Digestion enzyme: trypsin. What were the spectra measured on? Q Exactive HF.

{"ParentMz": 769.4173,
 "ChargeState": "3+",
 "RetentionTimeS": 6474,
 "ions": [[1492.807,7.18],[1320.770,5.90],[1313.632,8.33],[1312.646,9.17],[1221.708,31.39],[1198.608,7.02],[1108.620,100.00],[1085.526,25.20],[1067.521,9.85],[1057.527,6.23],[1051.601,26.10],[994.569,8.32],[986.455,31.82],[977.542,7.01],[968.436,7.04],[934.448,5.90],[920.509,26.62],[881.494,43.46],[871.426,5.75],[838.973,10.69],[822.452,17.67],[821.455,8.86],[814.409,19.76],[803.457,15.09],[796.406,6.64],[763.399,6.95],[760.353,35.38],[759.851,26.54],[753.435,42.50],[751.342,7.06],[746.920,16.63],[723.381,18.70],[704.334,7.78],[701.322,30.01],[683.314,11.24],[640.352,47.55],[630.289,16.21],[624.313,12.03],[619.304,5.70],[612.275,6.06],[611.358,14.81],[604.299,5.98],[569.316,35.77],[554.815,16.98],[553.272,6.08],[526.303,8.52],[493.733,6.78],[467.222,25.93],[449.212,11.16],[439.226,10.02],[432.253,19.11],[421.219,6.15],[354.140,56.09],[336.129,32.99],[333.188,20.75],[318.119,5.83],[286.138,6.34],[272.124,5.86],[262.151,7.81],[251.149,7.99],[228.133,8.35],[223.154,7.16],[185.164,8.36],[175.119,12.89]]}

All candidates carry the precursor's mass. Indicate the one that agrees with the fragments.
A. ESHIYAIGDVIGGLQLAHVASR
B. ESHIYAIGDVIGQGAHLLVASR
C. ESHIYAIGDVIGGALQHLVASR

A, ESHIYAIGDVIGGLQLAHVASR. Matched b and y ions by option: 32 for A, 26 for B and 28 for C.

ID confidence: confident, 99%
Peak identities: 175.12 y_1, 223.15 internal HI-28, 228.13 internal IGG, 251.15 internal HI, 262.15 y_2, 272.12 internal GDV, 286.14 internal IGD, 333.19 y_3, 336.13 b_3-18, 354.14 b_3, 432.25 y_4, 449.21 b_4-18, 467.22 b_4, 493.73 b_9^2, 526.30 y_10^2, 554.82 y_11^2, 569.32 y_5, 611.36 y_12^2, 612.28 b_5-18, 630.29 b_5, 640.35 y_6, 683.31 b_6-18, 701.32 b_6, 746.92 y_15^2, 753.44 y_7, 796.41 b_7-18, 803.46 y_16^2, 814.41 b_7, 838.97 y_17^2, 871.43 b_8, 881.49 y_8, 920.51 y_18^2, 968.44 b_9-18, 977.54 y_9-17, 986.46 b_9, 994.57 y_9, 1051.60 y_10, 1057.53 a_10, 1067.52 b_10-18, 1085.53 b_10, 1108.62 y_11, 1198.61 b_11, 1221.71 y_12, 1312.65 b_13, 1320.77 y_13, 1492.81 y_15